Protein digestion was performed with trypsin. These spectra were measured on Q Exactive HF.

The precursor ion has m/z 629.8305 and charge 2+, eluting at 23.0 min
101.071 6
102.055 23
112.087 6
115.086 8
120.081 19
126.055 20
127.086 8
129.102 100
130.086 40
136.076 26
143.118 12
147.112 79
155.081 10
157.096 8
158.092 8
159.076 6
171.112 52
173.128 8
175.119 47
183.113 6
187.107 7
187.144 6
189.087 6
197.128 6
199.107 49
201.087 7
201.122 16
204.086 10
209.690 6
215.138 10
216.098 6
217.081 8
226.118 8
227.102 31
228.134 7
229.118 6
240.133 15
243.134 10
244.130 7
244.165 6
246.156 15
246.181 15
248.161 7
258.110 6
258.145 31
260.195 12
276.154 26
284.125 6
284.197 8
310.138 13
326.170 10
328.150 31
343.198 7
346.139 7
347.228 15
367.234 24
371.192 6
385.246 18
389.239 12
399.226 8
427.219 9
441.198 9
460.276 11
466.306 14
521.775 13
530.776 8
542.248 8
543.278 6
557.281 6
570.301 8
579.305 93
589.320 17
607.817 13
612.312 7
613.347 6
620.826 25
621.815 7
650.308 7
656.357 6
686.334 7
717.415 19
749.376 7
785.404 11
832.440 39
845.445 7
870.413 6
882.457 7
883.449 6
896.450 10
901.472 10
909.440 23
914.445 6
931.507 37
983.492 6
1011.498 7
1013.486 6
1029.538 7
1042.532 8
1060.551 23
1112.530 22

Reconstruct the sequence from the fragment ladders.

At charge 2+, a precursor m/z of 629.8305 gives a neutral mass of 1257.646 Da.

Reading the y ions from the C-terminus, with water plus a proton (19.018) as the start:
y1 147.112: +128.094 = K
y2 276.154: +129.042 = E
y3 389.239: +113.085 = L/I
y4 460.276: +71.037 = A
y5 589.320: +129.044 = E
y6 717.415: +128.095 = K
y7 832.440: +115.025 = D
y8 931.507: +99.067 = V
y9 1060.551: +129.044 = E
Between the last y ion and the whole peptide (MH+): 198.10 = a gap, perhaps P + T

b ions: N-terminus first, starting mass one proton (1.007):
b2 199.107: +198.100 = a gap, perhaps P + T
b3 328.150: +129.043 = E
b4 427.219: +99.069 = V
b5 542.248: +115.029 = D
b ion 870.413: +328.165 = an open gap
What remains between the final b ion and the whole peptide (MH+, less water)? 370.23 = an open gap

These singly charged ions give only part of the sequence: <198.100>EVDKEALEK. Mass does not tell L from I, so L stands for either.

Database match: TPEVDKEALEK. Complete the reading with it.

198.100 = TP (calculated 198.100)
Its calculated mass is 1257.645 Da, and the precursor gives 1257.646.

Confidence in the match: 99%
Identified fragments: y1 +K = 147.112; y2 +E = 276.154; y3 +L = 389.239; y4 +A = 460.276; y5 +E = 589.320; y6 +K = 717.415; y7 +D = 832.440; y8 +V = 931.507; y9 +E = 1060.551; y9²⁺ = 530.776; y10²⁺ +P = 579.305; b2 +TP = 199.107; b3 +E = 328.150; b4 +V = 427.219; b5 +D = 542.248; b8 +KEA = 870.413; y1-H2O = 129.102; y1-NH3 = 130.086; y2-H2O = 258.145; y9-H2O = 1042.532; y9-H2O²⁺ = 521.775; y10-H2O²⁺ = 570.301; b3-H2O = 310.138; a2 = 171.112; a4 = 399.226; parent-H2O²⁺ = 620.826; int EA = 201.087; int EV-CO = 201.122; int LE-CO = 215.138; int PE = 227.102; int EV = 229.118; int LE = 243.134; int DK = 244.130; int PEV = 326.170; int VDK = 343.198; int PEVD = 441.198; immonium E = 102.055